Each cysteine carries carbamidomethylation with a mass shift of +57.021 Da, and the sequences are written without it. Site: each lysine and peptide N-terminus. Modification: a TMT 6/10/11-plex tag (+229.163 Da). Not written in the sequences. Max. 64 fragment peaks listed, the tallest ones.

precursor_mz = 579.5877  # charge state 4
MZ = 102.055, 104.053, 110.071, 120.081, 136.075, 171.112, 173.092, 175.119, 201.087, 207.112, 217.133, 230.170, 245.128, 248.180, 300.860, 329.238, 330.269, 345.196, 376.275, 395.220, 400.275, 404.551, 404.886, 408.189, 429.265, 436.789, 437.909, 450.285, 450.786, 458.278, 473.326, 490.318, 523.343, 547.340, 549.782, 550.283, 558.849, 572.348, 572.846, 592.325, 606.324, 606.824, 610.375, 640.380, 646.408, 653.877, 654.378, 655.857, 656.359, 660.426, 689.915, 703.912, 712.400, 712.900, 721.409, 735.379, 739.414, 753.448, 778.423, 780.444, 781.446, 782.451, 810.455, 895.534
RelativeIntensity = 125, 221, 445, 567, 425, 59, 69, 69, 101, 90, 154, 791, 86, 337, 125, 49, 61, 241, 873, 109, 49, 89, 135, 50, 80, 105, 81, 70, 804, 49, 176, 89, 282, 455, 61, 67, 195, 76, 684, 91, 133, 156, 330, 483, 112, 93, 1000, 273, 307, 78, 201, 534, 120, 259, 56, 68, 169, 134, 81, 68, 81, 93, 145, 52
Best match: AQNKPFYVVAESFK (very strong)
Modifications: only the fixed ones; Calculated monoisotopic mass: 2314.3294 Da; Error: -3.3 ppm; Bond coverage: 10 of 13; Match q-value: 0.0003; Organism: Mus musculus; Precursor neutral mass: 2314.322 Da; Order not fixed by the main ion series: A1-Q2, N3-K4, P5-F6
Marked peaks: [(102.055, "E immonium"), (120.081, "F immonium"), (136.075, "Y immonium"), (171.112, "int(VA)"), (173.092, "int(AE-CO)"), (201.087, "int(AE)"), (217.133, "int(PF-CO)"), (230.170, "cleaved tag"), (245.128, "int(PF)"), (376.275, "y1"), (408.189, "int(PFY)"), (429.265, "b2"), (450.786, "b4++"), (523.343, "y2"), (572.846, "b6++"), (606.324, "int(PFYVV)"), (610.375, "y3"), (654.378, "b7++"), (703.912, "b8++"), (721.409, "y4-H2O"), (739.414, "y4"), (753.448, "b9++"), (780.444, "b10-NH3++"), (810.455, "y5")]

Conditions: The sample was sourced from Mus musculus. Experimental condition: material: primary lung fibroblasts; tmt channels: control, hypoosmotic, hyperosmotic, low temperature, high temperature (duplicates) mixed in one run. Proteins were digested with trypsin. Acquisition details: instrument Q Exactive, fragmentation HCD.